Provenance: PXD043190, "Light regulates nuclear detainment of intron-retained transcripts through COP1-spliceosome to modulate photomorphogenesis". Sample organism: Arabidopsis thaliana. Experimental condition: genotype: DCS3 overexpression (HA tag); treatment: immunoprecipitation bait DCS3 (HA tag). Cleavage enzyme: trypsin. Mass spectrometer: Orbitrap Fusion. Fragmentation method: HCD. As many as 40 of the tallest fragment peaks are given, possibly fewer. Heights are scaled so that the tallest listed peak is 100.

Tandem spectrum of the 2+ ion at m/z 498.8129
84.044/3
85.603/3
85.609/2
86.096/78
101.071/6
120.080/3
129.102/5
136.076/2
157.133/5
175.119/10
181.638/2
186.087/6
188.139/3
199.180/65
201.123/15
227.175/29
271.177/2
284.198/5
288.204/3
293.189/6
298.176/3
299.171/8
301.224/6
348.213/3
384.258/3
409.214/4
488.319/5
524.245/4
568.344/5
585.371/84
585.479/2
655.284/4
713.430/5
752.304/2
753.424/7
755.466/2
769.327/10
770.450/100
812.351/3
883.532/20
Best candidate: ILGQPSLIR
Assignment confidence: confident
Modified residues: none; Calculated mass: 995.6128 Da; Share of listed intensity explained: 88%; Observed mass: 995.611 Da
Identified fragments:
m/z 175.12: y1 +R
m/z 288.20: y2 +I
m/z 488.32: y4 +SL
m/z 585.37: y5 +P
m/z 293.19: y5^2+
m/z 713.43: y6 +Q
m/z 770.45: y7 +G
m/z 883.53: y8 +L
m/z 227.18: b2 +IL
m/z 284.20: b3 +G
m/z 271.18: y2-NH3
m/z 384.26: y3-NH3
m/z 568.34: y5-NH3
m/z 348.21: y6-H2O^2+
m/z 753.42: y7-NH3
m/z 199.18: a2
m/z 186.09: internal GQ
m/z 201.12: internal SL
m/z 298.18: internal PSL
m/z 299.17: internal LGQ
m/z 84.04: imm Q-NH3
m/z 86.10: imm L/I
m/z 101.07: imm Q